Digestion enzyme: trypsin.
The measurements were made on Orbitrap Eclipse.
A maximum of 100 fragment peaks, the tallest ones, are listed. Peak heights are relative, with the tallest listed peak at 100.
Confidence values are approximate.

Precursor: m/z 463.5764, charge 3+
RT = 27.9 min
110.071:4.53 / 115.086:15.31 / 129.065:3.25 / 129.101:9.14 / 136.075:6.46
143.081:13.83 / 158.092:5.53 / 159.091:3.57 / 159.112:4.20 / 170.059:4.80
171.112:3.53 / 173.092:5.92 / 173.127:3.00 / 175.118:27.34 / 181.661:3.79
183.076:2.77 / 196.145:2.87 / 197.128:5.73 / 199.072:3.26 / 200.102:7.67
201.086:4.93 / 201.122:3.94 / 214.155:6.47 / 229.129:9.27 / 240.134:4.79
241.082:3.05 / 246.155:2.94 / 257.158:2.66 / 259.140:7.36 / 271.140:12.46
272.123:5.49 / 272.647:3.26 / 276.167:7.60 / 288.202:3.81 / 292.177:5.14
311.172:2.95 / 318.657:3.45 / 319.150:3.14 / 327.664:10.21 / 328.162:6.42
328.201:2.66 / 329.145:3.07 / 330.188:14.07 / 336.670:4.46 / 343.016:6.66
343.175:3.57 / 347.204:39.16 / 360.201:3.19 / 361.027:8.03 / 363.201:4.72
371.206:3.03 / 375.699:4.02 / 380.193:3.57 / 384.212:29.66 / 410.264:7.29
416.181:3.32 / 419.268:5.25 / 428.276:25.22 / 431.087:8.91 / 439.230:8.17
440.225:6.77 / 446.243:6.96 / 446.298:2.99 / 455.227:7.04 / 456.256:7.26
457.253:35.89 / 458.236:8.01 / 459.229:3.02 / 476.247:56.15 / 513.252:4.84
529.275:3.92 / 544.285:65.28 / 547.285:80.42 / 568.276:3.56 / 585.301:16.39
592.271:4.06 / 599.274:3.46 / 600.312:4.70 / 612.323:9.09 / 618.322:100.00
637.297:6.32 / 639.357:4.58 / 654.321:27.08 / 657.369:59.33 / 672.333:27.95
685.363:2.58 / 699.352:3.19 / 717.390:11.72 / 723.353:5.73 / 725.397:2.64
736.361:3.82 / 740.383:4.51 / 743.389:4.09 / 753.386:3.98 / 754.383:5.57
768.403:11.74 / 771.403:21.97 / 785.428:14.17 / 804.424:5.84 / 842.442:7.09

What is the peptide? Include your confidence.
KQAQESVAAEATR
Confidence: very strong

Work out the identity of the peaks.
ion	m/z
y6	618.322
y5	547.285
y4	476.247
y3	347.204
b6	672.333
y1	175.118
b6-H2O	654.321
b7	771.403
b5	585.301
y7	717.390
b6-H2O^2	327.664
b4-NH3	439.230
y4-H2O	458.236
internal QA	200.102
y2	276.167
y2-NH3	259.140
b4	456.256
b8	842.442
internal QAQ	328.162
internal AT	173.092
y8	804.424
y1-NH3	158.092
internal AAE	272.123
internal AE	201.086
b10-NH3^2	513.252
b2-NH3	240.134
y6-H2O	600.312
b6^2	336.670
b7-H2O	753.386
y5-H2O	529.275
b5-NH3	568.276
internal VA	171.112
internal AQES	416.181
internal AQE	329.145
b3-NH3	311.172
internal AE-H2O	183.076
b2	257.158
b3	328.201
Looks chimeric with: AAQLSPNAR, 2+, precursor 464.25. Ions: b2 143.081, y2 246.155, b3 271.140, y3 360.201, y4 457.253, y5 544.285, y6 657.369, y7 785.428